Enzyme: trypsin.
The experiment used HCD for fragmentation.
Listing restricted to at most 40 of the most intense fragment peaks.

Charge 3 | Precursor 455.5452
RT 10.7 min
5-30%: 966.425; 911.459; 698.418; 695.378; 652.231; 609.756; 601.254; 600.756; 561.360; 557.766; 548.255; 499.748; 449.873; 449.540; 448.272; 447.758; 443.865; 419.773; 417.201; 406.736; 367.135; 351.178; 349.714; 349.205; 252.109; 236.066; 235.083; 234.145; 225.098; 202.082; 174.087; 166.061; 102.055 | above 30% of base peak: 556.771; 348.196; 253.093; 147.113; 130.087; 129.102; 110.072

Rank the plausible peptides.
DHNSSEARFSSK
How sure: 0.99

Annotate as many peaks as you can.
- 147.113: y1+
- 234.145: y2+
- 695.378: y6+
- 348.196: y6++
- 911.459: y8+
- 499.748: y9++
- 556.771: y10++
- 417.201: y11+++
- 253.093: b2+
- 367.135: b3+
- 609.756: b11++
- 129.102: y1-H2O+
- 130.087: y1-NH3+
- 548.255: y10-NH3++
- 235.083: b2-H2O+
- 652.231: b6-H2O+
- 600.756: b11-H2O++
- 225.098: a2+
- 449.540: precursor-H2O+++
- 449.873: precursor-NH3+++
- 174.087: internal NS-CO
- 202.082: internal NS
- 252.109: internal HN
- 102.055: immonium E
- 110.072: immonium H
- 601.254: b11-H2O++ isotope